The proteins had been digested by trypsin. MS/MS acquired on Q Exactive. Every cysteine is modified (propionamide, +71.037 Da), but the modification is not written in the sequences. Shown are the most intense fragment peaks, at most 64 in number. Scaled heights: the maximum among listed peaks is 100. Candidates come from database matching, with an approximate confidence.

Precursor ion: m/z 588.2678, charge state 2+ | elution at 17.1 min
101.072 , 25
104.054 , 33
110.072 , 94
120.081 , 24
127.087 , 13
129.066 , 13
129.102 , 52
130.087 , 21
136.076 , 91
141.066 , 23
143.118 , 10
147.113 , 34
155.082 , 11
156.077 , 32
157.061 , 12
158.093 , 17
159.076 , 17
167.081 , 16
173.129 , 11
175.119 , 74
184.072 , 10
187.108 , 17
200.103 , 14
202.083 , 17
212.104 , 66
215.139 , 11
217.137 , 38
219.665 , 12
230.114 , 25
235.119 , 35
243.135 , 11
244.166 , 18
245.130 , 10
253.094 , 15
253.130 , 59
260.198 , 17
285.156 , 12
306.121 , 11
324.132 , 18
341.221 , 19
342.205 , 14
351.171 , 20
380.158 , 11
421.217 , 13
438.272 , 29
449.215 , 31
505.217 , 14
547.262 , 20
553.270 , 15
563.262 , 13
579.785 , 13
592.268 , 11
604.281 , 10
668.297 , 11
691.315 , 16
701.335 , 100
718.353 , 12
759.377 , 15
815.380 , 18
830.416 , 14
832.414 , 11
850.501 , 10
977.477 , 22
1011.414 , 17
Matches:
#1 GTAMNPVDHPH - confident
PTMs: none; Elemental formula: C49H74N16O16S; Theoretical neutral mass: 1174.5189 Da; Matched intensity: 38%; Backbone bonds with an ion: 8 of 10; Specificity: one end was not made by the enzyme; Stretches of unproven order: G1-T2, D8-H9
Fragment ions:
mz,ion
104.054,imm(M)
110.072,imm(H)
141.066,b2-H2O
156.077,y1
159.076,b2
212.104,b3-H2O
230.114,b3
235.119,y2-H2O
253.130,y2
351.171,y6++
449.215,internal-PVDH
505.217,y4
604.281,y5
701.335,y6
815.380,y7